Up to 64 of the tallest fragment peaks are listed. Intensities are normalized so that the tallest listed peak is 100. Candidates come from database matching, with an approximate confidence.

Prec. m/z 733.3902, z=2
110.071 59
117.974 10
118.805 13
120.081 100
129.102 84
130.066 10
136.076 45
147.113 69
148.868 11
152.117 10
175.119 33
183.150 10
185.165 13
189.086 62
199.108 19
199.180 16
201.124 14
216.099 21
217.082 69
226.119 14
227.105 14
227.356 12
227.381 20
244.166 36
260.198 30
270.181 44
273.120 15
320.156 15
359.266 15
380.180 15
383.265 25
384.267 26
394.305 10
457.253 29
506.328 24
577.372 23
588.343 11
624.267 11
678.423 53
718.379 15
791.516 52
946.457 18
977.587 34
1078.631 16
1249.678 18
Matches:
1. SEGNTWLTAFVLK - high, 99%
PTMs: none | Formula: C68H104N16O20 | Precursor mass error: +3.1 ppm | From protein: Alpha-2-macroglobulin (A2M, Q7SIH1) | Organism: Bos taurus | Neutral mass: 1464.766 Da | Cleavage: one end was not made by the enzyme | Residues the ladder does not order: S1-E2, G3-N4
Peak labels: 120.081 F immonium; 129.102 y(1)-H2O; 147.113 y(1); 189.086 a(2); 216.099 int. NT; 217.082 b(2); 260.198 y(2); 273.120 int. GNT; 359.266 y(3); 506.328 y(4); 577.372 y(5); 678.423 y(6); 791.516 y(7); 977.587 y(8); 1078.631 y(9); 1249.678 y(11)

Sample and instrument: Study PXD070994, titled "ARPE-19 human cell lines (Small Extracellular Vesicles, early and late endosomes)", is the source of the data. The material is from Homo sapiens. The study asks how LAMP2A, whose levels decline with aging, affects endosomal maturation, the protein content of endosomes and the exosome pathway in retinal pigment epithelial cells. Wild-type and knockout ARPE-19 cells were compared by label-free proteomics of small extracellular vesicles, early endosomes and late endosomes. Conditions of this sample: strain: ARPE-19; material: small extracellular vesicles. Digestion enzyme: trypsin. The instrument was Q Exactive HF.